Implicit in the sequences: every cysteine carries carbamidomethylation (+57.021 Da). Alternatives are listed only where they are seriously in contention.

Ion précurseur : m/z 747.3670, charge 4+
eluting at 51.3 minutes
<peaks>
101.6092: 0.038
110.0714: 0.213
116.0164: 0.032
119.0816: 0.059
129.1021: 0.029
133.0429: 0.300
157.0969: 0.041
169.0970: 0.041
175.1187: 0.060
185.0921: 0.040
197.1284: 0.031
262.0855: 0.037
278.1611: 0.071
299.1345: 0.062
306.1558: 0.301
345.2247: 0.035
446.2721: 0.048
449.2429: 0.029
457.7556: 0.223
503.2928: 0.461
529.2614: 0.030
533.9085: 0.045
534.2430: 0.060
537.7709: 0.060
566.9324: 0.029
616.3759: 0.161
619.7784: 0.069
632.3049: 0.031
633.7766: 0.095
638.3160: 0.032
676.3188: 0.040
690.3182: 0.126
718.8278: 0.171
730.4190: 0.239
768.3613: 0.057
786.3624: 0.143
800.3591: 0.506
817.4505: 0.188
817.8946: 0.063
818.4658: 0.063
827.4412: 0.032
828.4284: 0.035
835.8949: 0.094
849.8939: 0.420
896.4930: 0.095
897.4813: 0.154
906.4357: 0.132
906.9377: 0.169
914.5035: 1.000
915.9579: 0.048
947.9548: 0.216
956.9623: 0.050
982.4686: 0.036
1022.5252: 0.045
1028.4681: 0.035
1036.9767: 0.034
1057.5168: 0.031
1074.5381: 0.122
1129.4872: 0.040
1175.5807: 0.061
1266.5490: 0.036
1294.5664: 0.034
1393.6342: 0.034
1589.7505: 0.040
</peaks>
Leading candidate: GWEFM(ox)WNERLGYILTCPSNLGTGLR (confidence 0.90)
Modifications: oxidation on M5
Molecular formula: C134H200N36O38S2
Observed mass: 2985.439 Da
Order not fixed by the main ion series: G1-I13, G23-L24
What each peak is:
<peaks>
101.6092: 0.038 ?
110.0714: 0.213 ?
116.0164: 0.032 ?
119.0816: 0.059 ?
129.1021: 0.029 ?
133.0429: 0.300 immonium C(cam)
157.0969: 0.041 PS-CO internal
169.0970: 0.041 ?
175.1187: 0.060 y1
185.0921: 0.040 PS internal
197.1284: 0.031 ?
262.0855: 0.037 TC internal
278.1611: 0.071 ?
299.1345: 0.062 PSN internal
306.1558: 0.301 ?
345.2247: 0.035 y3
446.2721: 0.048 y4
449.2429: 0.029 y9-NH3^2
457.7556: 0.223 y9^2
503.2928: 0.461 y5
529.2614: 0.030 y10-NH3^2
533.9085: 0.045 ?
534.2430: 0.060 ?
537.7709: 0.060 y10^2
566.9324: 0.029 ?
616.3759: 0.161 y6
619.7784: 0.069 ?
632.3049: 0.031 ?
633.7766: 0.095 ?
638.3160: 0.032 ?
676.3188: 0.040 ?
690.3182: 0.126 ?
718.8278: 0.171 ?
730.4190: 0.239 y7
768.3613: 0.057 ?
786.3624: 0.143 ?
800.3591: 0.506 ?
817.4505: 0.188 y8
817.8946: 0.063 ?
818.4658: 0.063 ?
827.4412: 0.032 ?
828.4284: 0.035 ?
835.8949: 0.094 ?
849.8939: 0.420 b13^2
896.4930: 0.095 y9-H2O
897.4813: 0.154 y9-NH3
906.4357: 0.132 b14^2
906.9377: 0.169 b14^2 iso1
914.5035: 1.000 y9
915.9579: 0.048 ?
947.9548: 0.216 b15-H2O^2
956.9623: 0.050 b15^2
982.4686: 0.036 ?
1022.5252: 0.045 ?
1028.4681: 0.035 ?
1036.9767: 0.034 b16^2
1057.5168: 0.031 y10-NH3
1074.5381: 0.122 y10
1129.4872: 0.040 ?
1175.5807: 0.061 y11
1266.5490: 0.036 ?
1294.5664: 0.034 ?
1393.6342: 0.034 ?
1589.7505: 0.040 ?
</peaks>

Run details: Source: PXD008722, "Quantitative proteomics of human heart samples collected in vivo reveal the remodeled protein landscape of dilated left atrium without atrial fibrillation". Sample origin: Homo sapiens. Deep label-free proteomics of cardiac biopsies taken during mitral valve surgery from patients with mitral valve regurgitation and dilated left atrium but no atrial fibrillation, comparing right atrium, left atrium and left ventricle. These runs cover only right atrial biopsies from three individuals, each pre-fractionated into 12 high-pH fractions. Conditions of this sample: material: right atrium biopsy; clinical group: mitral valve regurgitation; fraction: 6. Digest: trypsin. Acquired on Q Exactive with HCD.